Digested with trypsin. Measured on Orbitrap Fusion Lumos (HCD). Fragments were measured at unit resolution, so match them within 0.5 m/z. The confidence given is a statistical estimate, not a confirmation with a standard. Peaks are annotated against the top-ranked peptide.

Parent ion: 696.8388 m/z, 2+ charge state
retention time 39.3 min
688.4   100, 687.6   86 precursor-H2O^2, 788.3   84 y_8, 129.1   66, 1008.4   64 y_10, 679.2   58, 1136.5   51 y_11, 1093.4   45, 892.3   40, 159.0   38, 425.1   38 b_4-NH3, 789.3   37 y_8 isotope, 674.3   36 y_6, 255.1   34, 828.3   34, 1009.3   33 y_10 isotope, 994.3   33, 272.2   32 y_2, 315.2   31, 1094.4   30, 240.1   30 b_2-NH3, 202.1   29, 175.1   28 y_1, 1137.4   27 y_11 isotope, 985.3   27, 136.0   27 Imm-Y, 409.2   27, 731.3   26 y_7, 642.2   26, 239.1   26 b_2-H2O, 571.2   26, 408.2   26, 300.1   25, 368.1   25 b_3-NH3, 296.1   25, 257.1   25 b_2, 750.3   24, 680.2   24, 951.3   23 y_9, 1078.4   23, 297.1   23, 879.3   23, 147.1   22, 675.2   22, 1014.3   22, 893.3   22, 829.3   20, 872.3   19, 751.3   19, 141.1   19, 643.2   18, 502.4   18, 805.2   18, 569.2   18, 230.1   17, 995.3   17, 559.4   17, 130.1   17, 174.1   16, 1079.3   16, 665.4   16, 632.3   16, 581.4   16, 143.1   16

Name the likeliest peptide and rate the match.
QQQGYGGPGTFPR
Reliability: high, 99%
Next best: nothing close

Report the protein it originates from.
Membrane-associated guanylate kinase, WW and PDZ domain-containing protein 2-like (A0A913XPW5), residues 508 to 520.